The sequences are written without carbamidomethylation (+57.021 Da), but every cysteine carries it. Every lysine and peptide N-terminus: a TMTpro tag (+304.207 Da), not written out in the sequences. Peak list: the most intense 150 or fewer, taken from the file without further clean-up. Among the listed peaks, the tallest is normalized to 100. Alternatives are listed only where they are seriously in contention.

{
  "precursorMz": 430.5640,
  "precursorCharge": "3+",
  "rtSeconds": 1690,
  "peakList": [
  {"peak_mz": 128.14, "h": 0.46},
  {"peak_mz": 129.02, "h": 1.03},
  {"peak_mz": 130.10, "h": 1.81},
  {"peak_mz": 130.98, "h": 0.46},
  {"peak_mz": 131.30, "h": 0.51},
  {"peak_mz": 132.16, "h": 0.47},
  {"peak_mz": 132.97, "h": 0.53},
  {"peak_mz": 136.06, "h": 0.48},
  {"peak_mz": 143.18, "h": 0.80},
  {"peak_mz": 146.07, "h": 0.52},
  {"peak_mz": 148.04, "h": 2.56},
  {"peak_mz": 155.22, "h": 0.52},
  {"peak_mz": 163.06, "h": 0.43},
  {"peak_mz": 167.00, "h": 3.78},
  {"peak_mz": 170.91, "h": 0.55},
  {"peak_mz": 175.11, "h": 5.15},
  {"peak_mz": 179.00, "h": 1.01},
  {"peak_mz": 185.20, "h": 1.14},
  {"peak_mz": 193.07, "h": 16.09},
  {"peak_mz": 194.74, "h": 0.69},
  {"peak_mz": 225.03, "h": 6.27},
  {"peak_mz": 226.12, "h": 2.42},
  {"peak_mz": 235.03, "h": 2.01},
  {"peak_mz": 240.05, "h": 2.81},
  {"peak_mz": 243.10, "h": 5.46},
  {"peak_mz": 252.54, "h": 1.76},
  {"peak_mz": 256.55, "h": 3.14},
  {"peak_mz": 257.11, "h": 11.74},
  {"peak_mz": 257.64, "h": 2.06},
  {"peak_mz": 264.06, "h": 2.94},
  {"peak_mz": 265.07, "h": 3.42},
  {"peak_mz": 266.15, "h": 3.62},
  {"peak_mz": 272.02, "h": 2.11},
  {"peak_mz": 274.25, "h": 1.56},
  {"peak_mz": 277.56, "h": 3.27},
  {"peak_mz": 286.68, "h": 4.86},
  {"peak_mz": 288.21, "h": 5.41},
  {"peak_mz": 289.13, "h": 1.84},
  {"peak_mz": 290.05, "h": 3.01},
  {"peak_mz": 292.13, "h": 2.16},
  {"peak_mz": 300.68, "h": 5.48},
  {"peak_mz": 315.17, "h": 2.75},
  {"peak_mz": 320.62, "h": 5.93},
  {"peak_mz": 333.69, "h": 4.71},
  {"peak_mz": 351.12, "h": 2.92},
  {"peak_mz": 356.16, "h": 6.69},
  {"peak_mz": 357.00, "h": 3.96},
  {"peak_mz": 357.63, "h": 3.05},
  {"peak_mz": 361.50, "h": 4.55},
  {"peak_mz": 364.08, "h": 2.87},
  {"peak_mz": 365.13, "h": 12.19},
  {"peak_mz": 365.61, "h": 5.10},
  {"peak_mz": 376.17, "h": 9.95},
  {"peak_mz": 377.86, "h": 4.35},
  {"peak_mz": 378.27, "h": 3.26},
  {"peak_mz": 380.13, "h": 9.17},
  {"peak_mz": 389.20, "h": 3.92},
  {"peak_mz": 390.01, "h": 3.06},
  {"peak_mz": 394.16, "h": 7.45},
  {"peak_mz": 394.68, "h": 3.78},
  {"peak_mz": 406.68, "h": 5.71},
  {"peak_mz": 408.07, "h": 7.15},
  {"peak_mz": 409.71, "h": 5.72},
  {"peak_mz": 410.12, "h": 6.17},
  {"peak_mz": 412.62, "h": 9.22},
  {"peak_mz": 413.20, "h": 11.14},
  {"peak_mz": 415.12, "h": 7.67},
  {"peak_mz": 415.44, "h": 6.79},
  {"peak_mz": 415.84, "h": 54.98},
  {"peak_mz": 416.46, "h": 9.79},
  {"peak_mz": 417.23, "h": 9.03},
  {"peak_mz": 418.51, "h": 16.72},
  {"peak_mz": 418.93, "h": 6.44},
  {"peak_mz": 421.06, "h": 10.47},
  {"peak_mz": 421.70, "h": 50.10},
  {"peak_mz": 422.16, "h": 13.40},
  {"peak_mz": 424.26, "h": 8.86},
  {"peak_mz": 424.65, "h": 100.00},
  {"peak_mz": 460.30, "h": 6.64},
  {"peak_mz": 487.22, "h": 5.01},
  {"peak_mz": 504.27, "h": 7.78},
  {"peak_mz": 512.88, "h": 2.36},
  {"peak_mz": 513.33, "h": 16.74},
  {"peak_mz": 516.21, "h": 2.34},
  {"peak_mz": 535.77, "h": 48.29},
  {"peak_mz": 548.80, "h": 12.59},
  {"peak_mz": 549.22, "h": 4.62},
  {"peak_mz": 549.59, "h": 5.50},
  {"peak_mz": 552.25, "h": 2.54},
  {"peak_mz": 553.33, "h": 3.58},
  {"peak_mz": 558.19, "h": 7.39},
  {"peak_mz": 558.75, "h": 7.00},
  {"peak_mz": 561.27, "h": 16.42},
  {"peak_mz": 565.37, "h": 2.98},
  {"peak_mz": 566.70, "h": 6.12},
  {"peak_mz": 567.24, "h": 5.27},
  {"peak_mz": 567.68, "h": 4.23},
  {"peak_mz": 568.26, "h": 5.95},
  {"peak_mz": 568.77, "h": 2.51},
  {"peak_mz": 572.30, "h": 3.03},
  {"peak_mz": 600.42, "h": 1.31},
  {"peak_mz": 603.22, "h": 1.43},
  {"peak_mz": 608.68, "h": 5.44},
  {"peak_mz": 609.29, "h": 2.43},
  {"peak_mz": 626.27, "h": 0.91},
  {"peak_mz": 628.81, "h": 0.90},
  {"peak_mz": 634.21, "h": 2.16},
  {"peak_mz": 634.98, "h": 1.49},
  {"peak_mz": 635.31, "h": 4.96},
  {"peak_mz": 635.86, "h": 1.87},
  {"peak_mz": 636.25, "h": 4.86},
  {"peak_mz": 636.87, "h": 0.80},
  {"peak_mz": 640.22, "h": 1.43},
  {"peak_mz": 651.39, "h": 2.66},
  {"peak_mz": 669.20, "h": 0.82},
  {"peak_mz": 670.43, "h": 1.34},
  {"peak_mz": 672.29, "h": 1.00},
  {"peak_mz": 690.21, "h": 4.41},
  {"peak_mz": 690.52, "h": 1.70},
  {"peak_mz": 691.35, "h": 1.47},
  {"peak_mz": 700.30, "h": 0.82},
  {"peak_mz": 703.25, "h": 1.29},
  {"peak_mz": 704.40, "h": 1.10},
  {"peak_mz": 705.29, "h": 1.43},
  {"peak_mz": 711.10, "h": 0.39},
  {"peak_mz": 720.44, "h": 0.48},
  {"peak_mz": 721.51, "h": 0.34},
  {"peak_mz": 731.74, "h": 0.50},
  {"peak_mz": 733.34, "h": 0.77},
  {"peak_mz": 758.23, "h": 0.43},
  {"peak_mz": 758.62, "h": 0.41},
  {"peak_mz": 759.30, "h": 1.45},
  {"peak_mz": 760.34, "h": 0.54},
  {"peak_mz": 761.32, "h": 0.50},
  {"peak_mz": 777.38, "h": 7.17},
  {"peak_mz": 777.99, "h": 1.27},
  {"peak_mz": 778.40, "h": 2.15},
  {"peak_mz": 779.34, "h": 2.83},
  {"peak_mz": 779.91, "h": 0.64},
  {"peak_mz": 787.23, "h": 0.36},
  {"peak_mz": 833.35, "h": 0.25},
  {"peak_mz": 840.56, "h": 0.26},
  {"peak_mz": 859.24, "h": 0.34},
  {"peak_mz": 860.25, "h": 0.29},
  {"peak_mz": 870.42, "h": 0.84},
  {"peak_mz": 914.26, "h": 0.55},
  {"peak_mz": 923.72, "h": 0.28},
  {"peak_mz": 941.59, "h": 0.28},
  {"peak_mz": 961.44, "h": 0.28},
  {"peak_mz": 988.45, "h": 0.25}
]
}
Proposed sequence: AHSETGIDR (confidence 0.99)
Modified residues: only the fixed ones; Elemental formula: C47[13C]7H89N15[15N]2O19; Monoisotopic mass: 1288.6696 Da; Explained intensity: 32%; Backbone bonds with an ion: 6 of 8; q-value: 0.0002; Species: Streptomyces formicae; Measured neutral mass: 1288.670 Da; Order not fixed by the main ion series: S3-E4, G6-I7
Annotated peaks: y1 at 175.11 | y2 at 290.05 | y4 at 460.30 | y5 at 561.27 | y7 at 777.38 | b1 at 376.17 | b2 at 513.33 | b2(2+) at 257.11 | b4(2+) at 365.13 | b5(2+) at 415.84 | y7-H2O(2+) at 380.13 | a3 at 572.30 | p-H2O(3+) at 424.65

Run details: The analysed material came from Streptomyces formicae. The enzyme used for digestion was trypsin. The instrument was Orbitrap Eclipse, and the fragmentation method was CID. Low-resolution MS/MS; allow 0.5 m/z on fragment masses.